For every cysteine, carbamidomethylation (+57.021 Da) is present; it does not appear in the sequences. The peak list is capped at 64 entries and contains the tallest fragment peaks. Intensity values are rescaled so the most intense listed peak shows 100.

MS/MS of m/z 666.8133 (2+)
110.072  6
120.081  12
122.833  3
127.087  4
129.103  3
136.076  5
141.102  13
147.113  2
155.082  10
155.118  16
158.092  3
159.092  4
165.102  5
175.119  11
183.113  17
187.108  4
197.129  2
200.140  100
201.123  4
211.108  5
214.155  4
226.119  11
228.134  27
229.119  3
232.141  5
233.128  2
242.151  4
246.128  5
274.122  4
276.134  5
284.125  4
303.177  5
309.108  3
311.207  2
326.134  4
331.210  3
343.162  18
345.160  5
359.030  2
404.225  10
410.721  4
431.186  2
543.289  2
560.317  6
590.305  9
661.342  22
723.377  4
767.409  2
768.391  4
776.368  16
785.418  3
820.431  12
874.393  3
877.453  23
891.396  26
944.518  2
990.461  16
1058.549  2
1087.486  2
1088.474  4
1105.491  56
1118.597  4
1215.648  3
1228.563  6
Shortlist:
1. NIDVDDAWTAGR 99%
Modifications: none
Molecular formula: C56H85N17O21
Theoretical neutral mass: 1331.6106 Da
Precursor error: +1.1 ppm
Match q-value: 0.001
Peak annotations:
y(1)-NH3	158.092
immonium W	159.092
y(1)	175.119
a(2)	200.140
internal ID-CO	201.123
b(2)-NH3	211.108
b(2)	228.134
internal ID	229.119
y(2)	232.141
y(3)	303.177
b(3)-NH3	326.134
b(3)	343.162
y(4)	404.225
y(5)	590.305
y(6)	661.342
y(7)	776.368
y(8)	891.396
y(9)	990.461
y(10)-H2O	1087.486
y(10)-NH3	1088.474
y(10)	1105.491

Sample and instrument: Protein cleavage by trypsin. Fragmented using HCD.